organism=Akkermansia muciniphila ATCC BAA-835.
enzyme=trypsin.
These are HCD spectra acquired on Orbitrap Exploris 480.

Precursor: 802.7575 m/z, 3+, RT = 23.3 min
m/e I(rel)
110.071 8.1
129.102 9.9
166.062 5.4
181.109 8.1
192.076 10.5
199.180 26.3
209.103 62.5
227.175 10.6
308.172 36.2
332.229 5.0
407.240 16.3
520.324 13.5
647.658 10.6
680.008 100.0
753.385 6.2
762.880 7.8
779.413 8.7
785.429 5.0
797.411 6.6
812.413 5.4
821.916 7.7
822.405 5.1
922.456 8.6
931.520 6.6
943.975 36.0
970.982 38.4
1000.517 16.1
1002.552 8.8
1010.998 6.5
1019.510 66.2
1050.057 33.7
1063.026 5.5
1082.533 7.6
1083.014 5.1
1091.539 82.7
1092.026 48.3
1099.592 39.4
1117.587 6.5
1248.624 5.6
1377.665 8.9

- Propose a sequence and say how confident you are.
  AHVVLPFHKEMDAAQESALGKK 0.99

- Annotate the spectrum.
  H immonium 110.071, y1-H2O 129.102, a2 181.109, b2 209.103, b3 308.172, y3 332.229, b4 407.240, b5 520.324, y14++ 753.385, y15++ 821.916, y9 931.520, y17++ 943.975, y18++ 1000.517, y10 1002.552, y19++ 1050.057, y20++ 1099.592, y11 1117.587, y12 1248.624, y13 1377.665

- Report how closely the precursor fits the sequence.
  The expected m/z is 802.7581, making the error -0.8 ppm.